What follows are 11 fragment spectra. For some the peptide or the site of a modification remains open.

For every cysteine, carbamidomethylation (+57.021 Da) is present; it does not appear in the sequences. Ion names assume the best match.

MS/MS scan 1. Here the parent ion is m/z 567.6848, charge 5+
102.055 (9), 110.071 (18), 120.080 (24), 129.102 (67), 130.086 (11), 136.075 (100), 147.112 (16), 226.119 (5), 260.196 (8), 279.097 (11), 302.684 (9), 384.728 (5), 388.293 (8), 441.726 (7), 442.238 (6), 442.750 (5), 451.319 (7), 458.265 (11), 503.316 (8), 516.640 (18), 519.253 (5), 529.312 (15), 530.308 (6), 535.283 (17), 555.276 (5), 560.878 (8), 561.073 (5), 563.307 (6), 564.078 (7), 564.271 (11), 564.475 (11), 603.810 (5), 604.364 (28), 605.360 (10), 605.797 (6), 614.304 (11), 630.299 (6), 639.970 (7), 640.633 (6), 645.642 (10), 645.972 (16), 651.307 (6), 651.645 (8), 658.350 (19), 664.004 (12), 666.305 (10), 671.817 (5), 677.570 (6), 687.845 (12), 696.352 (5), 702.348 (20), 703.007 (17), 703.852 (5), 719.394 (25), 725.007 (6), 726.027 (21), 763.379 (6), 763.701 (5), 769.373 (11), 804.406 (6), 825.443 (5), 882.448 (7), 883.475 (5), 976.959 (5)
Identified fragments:
| m/z | ion |
|---|---|
| 147.11 | y1 |
| 563.31 | y5 |
| 535.28 | y10^2+ |
| 603.81 | y11^2+ |
| 703.85 | y13^2+ |
| 769.37 | y21^3+ |
| 458.27 | b4 |
| 529.31 | b5 |
| 658.35 | b6 |
| 725.01 | b20^3+ |
| 129.10 | y1-H2O |
| 130.09 | y1-NH3 |
| 564.08 | parent-H2O^5+ |
| 564.27 | parent-NH3^5+ |
| 102.06 | immonium E |
| 110.07 | immonium H |
| 564.48 | parent-NH3^5+ isotope |
Proposed sequence: SRLTAEADAN(deam)RLEAEHHAQAVSSLEK - 65% / SRLTAEADANRLEAEHHAQAVSSLEK picked at isotope +1 - 25%
Precursor neutral mass: 2833.388 Da

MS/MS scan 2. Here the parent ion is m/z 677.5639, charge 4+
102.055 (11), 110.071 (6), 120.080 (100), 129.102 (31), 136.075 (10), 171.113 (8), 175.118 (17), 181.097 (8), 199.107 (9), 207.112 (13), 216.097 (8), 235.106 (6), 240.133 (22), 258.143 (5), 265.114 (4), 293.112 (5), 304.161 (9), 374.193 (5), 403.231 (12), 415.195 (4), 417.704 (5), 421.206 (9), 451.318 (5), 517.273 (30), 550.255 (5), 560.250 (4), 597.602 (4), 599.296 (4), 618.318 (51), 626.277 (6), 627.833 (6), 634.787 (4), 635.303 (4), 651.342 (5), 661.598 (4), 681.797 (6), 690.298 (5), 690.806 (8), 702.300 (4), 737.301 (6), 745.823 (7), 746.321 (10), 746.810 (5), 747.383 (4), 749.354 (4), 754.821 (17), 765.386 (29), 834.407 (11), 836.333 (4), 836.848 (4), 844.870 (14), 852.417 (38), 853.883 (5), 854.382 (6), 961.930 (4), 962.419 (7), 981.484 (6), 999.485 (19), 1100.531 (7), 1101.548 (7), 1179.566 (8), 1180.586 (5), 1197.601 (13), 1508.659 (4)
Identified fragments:
| m/z | ion |
|---|---|
| 175.12 | y1 |
| 304.16 | y2 |
| 403.23 | y3 |
| 517.27 | y4 |
| 618.32 | y5 |
| 765.39 | y6 |
| 852.42 | y7 |
| 999.49 | y8 |
| 1100.53 | y9 |
| 1197.60 | y10 |
| 599.30 | y10^2+ |
| 258.14 | b2 |
| 421.21 | b3 |
| 550.26 | b4 |
| 626.28 | b11^2+ |
| 690.30 | b12^2+ |
| 1508.66 | b13 |
| 754.82 | b13^2+ |
| 853.88 | b15^2+ |
| 747.38 | y6-H2O |
| 374.19 | y6-H2O^2+ |
| 834.41 | y7-H2O |
| 417.70 | y7-H2O^2+ |
| 981.48 | y8-H2O |
| 1179.57 | y10-H2O |
| 240.13 | b2-H2O |
| 560.25 | b10-H2O^2+ |
| 681.80 | b12-NH3^2+ |
| 745.82 | b13-H2O^2+ |
| 746.32 | b13-NH3^2+ |
| 844.87 | b15-H2O^2+ |
| 961.93 | b17-H2O^2+ |
| 962.42 | b17-NH3^2+ |
| 102.06 | a1 |
| 171.11 | int. PT-CO |
| 181.10 | int. PT-H2O |
| 199.11 | int. PT |
| 207.11 | int. FS-CO |
| 216.10 | int. TN |
| 235.11 | int. FS |
| 293.11 | int. YE |
| 120.08 | immonium F |
| 136.08 | immonium Y |
| 690.81 | b12^2+ isotope |
| 854.38 | b15^2+ isotope |
Proposed sequence: EKYEGAEKSDNQEPTFSFTNVER picked at isotope +2 - 98%
Formula: C116H173N31O44; Share of listed intensity explained: 84%; Bonds covered: 15 of 22; Precursor neutral mass: 2706.226 Da (M+2 peak)

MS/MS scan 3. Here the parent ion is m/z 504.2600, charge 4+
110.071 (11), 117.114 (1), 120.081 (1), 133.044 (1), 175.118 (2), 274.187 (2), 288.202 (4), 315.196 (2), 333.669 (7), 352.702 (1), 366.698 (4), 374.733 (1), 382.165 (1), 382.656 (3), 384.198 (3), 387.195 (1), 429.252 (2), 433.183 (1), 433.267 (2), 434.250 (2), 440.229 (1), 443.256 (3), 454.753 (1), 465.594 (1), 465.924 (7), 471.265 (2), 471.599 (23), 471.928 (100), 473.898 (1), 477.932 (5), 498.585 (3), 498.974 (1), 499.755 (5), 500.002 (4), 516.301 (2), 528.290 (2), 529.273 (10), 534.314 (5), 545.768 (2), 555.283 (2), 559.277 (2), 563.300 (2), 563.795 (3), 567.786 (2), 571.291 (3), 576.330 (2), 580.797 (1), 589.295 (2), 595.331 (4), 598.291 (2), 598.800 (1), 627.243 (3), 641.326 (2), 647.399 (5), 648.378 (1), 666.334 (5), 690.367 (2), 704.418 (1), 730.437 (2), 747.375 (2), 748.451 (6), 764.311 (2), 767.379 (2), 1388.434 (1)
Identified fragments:
| m/z | ion |
|---|---|
| 576.33 | y4 |
| 690.37 | y5 |
| 567.79 | y10^2+ |
| 641.33 | y11^2+ |
| 595.33 | b6 |
| 366.70 | b7^2+ |
| 440.23 | b8^2+ |
| 598.29 | b11^2+ |
| 559.28 | y10-NH3^2+ |
| 589.30 | b11-H2O^2+ |
| 499.76 | parent-NH3^4+ |
| 110.07 | immonium H |
| 120.08 | immonium F |
| 133.04 | immonium C(cam) |
| 500.00 | parent-NH3^4+ isotope |
Proposed sequence: RGVAPNHFQTSAGNCLRK picked at isotope +1 - 60%
Precursor neutral mass: 2013.011 Da (M+1 peak)

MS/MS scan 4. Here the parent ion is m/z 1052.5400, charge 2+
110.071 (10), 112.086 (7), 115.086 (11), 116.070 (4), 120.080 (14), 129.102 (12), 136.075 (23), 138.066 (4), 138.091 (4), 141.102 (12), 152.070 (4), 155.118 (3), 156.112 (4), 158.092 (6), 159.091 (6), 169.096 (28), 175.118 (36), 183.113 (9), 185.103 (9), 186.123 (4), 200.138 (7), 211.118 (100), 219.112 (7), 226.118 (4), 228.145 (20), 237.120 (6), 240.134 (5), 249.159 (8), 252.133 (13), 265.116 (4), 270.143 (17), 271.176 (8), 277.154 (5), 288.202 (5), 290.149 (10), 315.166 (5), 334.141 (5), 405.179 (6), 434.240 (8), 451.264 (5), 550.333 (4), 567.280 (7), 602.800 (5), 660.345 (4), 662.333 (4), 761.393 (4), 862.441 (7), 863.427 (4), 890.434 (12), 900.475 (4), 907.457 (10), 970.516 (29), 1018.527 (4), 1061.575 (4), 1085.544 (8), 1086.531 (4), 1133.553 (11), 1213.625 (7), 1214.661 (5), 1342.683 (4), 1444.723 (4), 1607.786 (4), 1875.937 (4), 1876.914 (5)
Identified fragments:
| m/z | ion |
|---|---|
| 175.12 | y1 |
| 288.20 | y2 |
| 451.26 | y3 |
| 550.33 | y4 |
| 970.52 | y8 |
| 1085.54 | y9 |
| 1213.63 | y10 |
| 1342.68 | y11 |
| 1875.94 | y16 |
| 228.15 | b2 |
| 660.35 | b6 |
| 761.39 | b7 |
| 890.43 | b8 |
| 1018.53 | b9 |
| 1133.55 | b10 |
| 567.28 | b10^2+ |
| 602.80 | b11^2+ |
| 158.09 | y1-NH3 |
| 271.18 | y2-NH3 |
| 434.24 | y3-NH3 |
| 211.12 | b2-NH3 |
| 862.44 | a8 |
| 141.10 | int. PA-CO |
| 169.10 | int. PA |
| 219.11 | int. AF |
| 249.16 | int. YL-CO |
| 252.13 | int. PAT-H2O |
| 265.12 | int. TY |
| 270.14 | int. PAT |
| 277.15 | int. YL |
| 290.15 | int. AFA |
| 315.17 | int. KDA |
| 334.14 | int. DAF |
| 405.18 | int. DAFA |
| 112.09 | immonium R-NH3 |
| 120.08 | immonium F |
| 136.08 | immonium Y |
Proposed sequence: ARPATYTEKDAFAMVYLR picked at isotope +1 - 99%
Formula: C95H147N25O27S; Share of listed intensity explained: 75%; Bonds covered: 11 of 17; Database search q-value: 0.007; Precursor neutral mass: 2103.065 Da (M+1 peak)

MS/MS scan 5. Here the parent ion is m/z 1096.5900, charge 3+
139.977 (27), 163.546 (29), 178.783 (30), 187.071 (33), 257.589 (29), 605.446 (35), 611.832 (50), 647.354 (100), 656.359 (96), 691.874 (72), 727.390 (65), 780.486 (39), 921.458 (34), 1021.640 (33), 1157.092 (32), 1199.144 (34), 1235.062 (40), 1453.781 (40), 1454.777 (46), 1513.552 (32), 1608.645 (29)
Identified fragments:
| m/z | ion |
|---|---|
| 780.49 | b8 |
| 656.36 | b13^2+ |
| 691.87 | b14^2+ |
| 1453.78 | b15 |
| 727.39 | b15^2+ |
| 611.83 | b12-H2O^2+ |
| 647.35 | b13-H2O^2+ |
| 187.07 | int. GE |
| 1454.78 | b15 isotope |
Proposed sequence: SVLVGRPAPDFTAAAVLGSGEIVDSFNLTAAIK picked at isotope +1 - 30% / SVLVGRPAPDFTAAAVLGSGEIVDSFN(deam)LTAAIK - 30%
Precursor neutral mass: 3286.748 Da (M+1 peak)

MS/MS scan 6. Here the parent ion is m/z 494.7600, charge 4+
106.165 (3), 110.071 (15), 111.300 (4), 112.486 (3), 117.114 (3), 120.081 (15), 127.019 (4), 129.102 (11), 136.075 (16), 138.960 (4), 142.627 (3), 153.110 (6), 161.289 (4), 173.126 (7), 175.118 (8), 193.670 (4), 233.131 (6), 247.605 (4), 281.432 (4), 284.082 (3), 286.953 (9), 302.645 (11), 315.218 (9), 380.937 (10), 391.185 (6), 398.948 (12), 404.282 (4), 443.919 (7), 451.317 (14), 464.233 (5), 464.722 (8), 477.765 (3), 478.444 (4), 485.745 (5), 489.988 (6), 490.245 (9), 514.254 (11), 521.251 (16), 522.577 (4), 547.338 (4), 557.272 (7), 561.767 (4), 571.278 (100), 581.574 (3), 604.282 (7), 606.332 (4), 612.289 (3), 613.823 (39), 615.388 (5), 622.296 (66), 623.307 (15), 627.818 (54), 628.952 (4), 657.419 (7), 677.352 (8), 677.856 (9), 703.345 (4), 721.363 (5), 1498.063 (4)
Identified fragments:
| m/z | ion |
|---|---|
| 175.12 | y1 |
| 464.23 | y4 |
| 521.25 | y5 |
| 622.30 | y6 |
| 721.36 | y7 |
| 464.72 | b7^2+ |
| 514.25 | b8^2+ |
| 571.28 | b9^2+ |
| 627.82 | b10^2+ |
| 677.35 | b11^2+ |
| 604.28 | y6-H2O |
| 302.65 | y6-H2O^2+ |
| 703.35 | y7-H2O |
| 391.19 | b3-H2O |
| 490.25 | parent-NH3^4+ |
| 110.07 | immonium H |
| 136.08 | immonium Y |
| 677.86 | b11^2+ isotope |
Proposed sequence: RHDRYEAVNLVTGSMAR picked at isotope +1 - 99%
Formula: C82H135N29O26S; Share of listed intensity explained: 57%; Bonds covered: 8 of 16; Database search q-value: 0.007; Precursor neutral mass: 1975.011 Da (M+1 peak)

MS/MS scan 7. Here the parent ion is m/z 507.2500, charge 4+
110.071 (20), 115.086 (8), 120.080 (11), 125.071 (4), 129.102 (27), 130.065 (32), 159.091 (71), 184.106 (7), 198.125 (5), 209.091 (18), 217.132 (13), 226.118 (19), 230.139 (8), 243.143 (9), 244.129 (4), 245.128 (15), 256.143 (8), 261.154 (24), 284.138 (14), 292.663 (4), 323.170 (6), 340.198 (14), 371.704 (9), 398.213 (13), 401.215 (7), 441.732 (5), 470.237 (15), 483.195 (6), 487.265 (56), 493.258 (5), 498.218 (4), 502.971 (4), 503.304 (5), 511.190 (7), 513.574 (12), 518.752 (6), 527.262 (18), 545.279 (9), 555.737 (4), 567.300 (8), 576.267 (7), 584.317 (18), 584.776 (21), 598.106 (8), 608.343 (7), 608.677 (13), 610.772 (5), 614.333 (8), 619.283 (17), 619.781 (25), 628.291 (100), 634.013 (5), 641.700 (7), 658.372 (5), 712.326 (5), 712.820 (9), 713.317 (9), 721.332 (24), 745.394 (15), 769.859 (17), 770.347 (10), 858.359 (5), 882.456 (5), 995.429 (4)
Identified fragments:
| m/z | ion |
|---|---|
| 261.15 | y2 |
| 398.21 | y3 |
| 545.28 | y4 |
| 658.37 | y5 |
| 745.39 | y6 |
| 882.46 | y7 |
| 441.73 | y7^2+ |
| 527.26 | y9^2+ |
| 584.78 | y10^2+ |
| 628.29 | y11^2+ |
| 721.33 | y12^2+ |
| 769.86 | y13^2+ |
| 513.57 | y13^3+ |
| 243.14 | b2 |
| 340.20 | b3 |
| 487.27 | b4 |
| 584.32 | b5 |
| 292.66 | b5^2+ |
| 129.10 | y1-H2O |
| 244.13 | y2-NH3 |
| 518.75 | y9-NH3^2+ |
| 576.27 | y10-NH3^2+ |
| 619.28 | y11-H2O^2+ |
| 619.78 | y11-NH3^2+ |
| 712.33 | y12-H2O^2+ |
| 712.82 | y12-NH3^2+ |
| 226.12 | b2-NH3 |
| 323.17 | b3-NH3 |
| 470.24 | b4-NH3 |
| 217.13 | int. PF-CO |
| 245.13 | int. PF |
| 256.14 | int. PW-CO |
| 284.14 | int. PW |
| 110.07 | immonium H |
| 120.08 | immonium F |
| 159.09 | immonium W |
| 713.32 | y12-NH3^2+ isotope |
Proposed sequence: NKPFPWSDGNHSLFHNK picked at isotope +1 - 99%
Formula: C93H129N27O25; Share of listed intensity explained: 76%; Bonds covered: 13 of 16; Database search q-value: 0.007; Precursor neutral mass: 2024.971 Da (M+1 peak)

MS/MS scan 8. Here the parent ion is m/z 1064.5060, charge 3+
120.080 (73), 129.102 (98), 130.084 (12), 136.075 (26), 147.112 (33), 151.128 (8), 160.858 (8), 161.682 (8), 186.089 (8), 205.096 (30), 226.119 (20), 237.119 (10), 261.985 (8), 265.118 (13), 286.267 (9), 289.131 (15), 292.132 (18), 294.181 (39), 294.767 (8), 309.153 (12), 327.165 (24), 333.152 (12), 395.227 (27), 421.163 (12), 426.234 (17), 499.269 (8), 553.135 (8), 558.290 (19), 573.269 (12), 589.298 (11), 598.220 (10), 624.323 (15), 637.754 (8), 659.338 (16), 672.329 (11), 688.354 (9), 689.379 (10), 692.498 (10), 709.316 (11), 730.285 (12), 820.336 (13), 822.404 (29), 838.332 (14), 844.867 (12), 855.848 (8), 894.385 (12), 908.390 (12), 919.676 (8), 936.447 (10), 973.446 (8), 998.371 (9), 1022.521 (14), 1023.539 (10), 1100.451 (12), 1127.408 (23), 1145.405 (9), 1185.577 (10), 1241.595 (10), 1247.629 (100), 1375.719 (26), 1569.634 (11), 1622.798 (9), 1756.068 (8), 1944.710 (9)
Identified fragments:
| m/z | ion |
|---|---|
| 147.11 | y1 |
| 294.18 | y2 |
| 395.23 | y3 |
| 558.29 | y4 |
| 659.34 | y5 |
| 822.40 | y6 |
| 1022.52 | y8 |
| 1247.63 | y10 |
| 624.32 | y10^2+ |
| 1375.72 | y11 |
| 688.35 | y11^2+ |
| 1241.60 | y20^2+ |
| 205.10 | b2 |
| 292.13 | b3 |
| 838.33 | b7 |
| 998.37 | b8 |
| 1127.41 | b9 |
| 1569.63 | b13 |
| 908.39 | b15^2+ |
| 129.10 | y1-H2O |
| 130.08 | y1-NH3 |
| 1023.54 | y17-H2O^2+ |
| 820.34 | b7-H2O |
| 226.12 | int. PQ |
| 265.12 | int. YT |
| 289.13 | int. CK |
| 309.15 | int. PQT-H2O |
| 327.17 | int. PQT |
| 333.15 | int. GQF |
| 426.23 | int. PQTV |
| 589.30 | int. PQTVY |
| 120.08 | immonium F |
| 136.08 | immonium Y |
Proposed sequence: FGSECKECEKEGQFVKPQTVYTYTFK picked at isotope +1 - 99%
Formula: C143H212N34O45S2; Share of listed intensity explained: 73%; Bonds covered: 16 of 25; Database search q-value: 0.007; Precursor neutral mass: 3190.496 Da (M+1 peak)

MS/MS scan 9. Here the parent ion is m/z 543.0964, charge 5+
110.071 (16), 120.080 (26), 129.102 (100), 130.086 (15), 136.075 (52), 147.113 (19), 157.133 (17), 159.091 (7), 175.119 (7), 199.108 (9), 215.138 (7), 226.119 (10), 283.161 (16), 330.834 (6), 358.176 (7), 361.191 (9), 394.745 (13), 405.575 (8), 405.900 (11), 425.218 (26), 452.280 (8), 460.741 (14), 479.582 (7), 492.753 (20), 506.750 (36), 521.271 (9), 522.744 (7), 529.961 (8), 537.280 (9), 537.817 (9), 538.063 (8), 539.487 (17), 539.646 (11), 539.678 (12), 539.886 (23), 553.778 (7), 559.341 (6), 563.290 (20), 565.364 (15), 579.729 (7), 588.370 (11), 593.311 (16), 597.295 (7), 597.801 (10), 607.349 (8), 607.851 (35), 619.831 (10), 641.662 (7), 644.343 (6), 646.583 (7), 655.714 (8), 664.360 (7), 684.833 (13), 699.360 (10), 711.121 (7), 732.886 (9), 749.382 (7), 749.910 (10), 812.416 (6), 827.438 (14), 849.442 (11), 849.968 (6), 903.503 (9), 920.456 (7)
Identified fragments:
| m/z | ion |
|---|---|
| 147.11 | y1 |
| 588.37 | y5 |
| 394.75 | y7^2+ |
| 903.50 | y8 |
| 607.85 | y11^2+ |
| 405.58 | y11^3+ |
| 593.31 | b5 |
| 361.19 | b6^2+ |
| 849.44 | b7 |
| 425.22 | b7^2+ |
| 506.75 | b8^2+ |
| 563.29 | b9^2+ |
| 684.83 | b12^2+ |
| 641.66 | b17^3+ |
| 129.10 | y1-H2O |
| 130.09 | y1-NH3 |
| 539.49 | parent-NH3^5+ |
| 110.07 | immonium H |
| 136.08 | immonium Y |
Proposed sequence: GRELHQQYLAGDKPTLDSLKELAK picked at isotope +1 - 90%
Formula: C119H196N34O38; Share of listed intensity explained: 50%; Bonds covered: 11 of 23; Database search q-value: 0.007; Precursor neutral mass: 2710.446 Da (M+1 peak)

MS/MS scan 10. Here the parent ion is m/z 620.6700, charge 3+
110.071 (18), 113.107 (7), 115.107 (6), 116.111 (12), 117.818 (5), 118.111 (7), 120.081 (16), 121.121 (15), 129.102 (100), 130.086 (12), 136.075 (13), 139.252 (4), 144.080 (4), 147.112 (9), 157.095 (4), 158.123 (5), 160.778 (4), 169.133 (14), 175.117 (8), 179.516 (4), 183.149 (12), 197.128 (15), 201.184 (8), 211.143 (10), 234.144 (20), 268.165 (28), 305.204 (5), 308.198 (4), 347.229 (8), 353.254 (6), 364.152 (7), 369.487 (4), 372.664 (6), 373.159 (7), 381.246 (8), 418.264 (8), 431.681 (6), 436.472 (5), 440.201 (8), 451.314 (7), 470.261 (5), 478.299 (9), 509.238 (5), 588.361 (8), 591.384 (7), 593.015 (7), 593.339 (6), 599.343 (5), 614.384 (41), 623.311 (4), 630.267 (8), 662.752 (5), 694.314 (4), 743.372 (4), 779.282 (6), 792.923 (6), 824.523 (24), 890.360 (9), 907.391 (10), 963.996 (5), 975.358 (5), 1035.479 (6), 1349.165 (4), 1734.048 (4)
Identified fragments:
| m/z | ion |
|---|---|
| 147.11 | y1 |
| 234.14 | y2 |
| 347.23 | y3 |
| 418.26 | y4 |
| 614.38 | y6 |
| 824.52 | y8 |
| 372.66 | b6^2+ |
| 907.39 | b7 |
| 1035.48 | b8 |
| 623.31 | b10^2+ |
| 129.10 | y1-H2O |
| 130.09 | y1-NH3 |
| 364.15 | b6-NH3^2+ |
| 890.36 | b7-NH3 |
| 509.24 | b8-H2O^2+ |
| 268.17 | int. PVA |
| 308.20 | int. PLP |
| 381.25 | int. LPVA |
| 478.30 | int. PLPVA |
| 591.38 | int. PLPVAL |
| 110.07 | immonium H |
| 120.08 | immonium F |
| 136.08 | immonium Y |
Proposed sequence: KFGCHNYKPLPVALSK picked at isotope +1 - 99%
Formula: C86H135N23O21S; Share of listed intensity explained: 58%; Bonds covered: 8 of 15; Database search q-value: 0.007; Precursor neutral mass: 1858.988 Da (M+1 peak)

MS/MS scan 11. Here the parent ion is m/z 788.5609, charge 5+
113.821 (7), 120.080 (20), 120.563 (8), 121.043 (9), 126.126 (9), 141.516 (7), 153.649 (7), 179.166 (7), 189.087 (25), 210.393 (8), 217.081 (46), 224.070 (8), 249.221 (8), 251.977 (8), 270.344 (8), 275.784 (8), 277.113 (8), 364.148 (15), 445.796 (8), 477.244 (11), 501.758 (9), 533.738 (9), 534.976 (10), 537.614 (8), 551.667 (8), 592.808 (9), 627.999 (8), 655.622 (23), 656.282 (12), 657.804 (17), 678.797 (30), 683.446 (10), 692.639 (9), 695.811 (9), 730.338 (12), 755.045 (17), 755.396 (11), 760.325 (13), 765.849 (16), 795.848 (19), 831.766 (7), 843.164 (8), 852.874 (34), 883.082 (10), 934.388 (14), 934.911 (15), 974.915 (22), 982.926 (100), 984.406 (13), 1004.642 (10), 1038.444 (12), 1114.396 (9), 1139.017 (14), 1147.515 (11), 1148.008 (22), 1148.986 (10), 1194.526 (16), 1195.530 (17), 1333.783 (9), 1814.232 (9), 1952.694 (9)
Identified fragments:
| m/z | ion |
|---|---|
| 477.24 | y4 |
| 678.80 | y12^2+ |
| 760.33 | y13^2+ |
| 795.85 | y14^2+ |
| 852.87 | y15^2+ |
| 934.39 | y16^2+ |
| 982.93 | y17^2+ |
| 655.62 | y17^3+ |
| 1147.52 | y20^2+ |
| 217.08 | b2 |
| 364.15 | b3 |
| 1194.53 | b11 |
| 730.34 | b14^2+ |
| 765.85 | b15^2+ |
| 1038.44 | y18-NH3^2+ |
| 1195.53 | y21-NH3^2+ |
| 189.09 | a2 |
| 120.08 | immonium F |
| 1148.01 | y20^2+ isotope |
Proposed sequence: SEFEGYRPNGGPPAAISNQPYNAYSNTSSHHETSNR picked at isotope +2 - 80% / SEFEGYRPNGGPPAAISN(deam)QPYNAYSNTSSHHETSNR picked at isotope +1 - 5%
Precursor neutral mass: 3937.768 Da (M+2 peak)

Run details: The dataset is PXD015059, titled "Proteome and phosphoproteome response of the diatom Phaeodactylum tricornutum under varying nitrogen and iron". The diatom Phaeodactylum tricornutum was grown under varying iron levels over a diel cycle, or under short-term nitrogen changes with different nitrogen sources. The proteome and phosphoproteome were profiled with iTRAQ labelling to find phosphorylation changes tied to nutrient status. Recorded for this sample: organism: Phaeodactylum tricornutum; material: cells. Digest: trypsin. Instrument | LTQ Orbitrap Velos.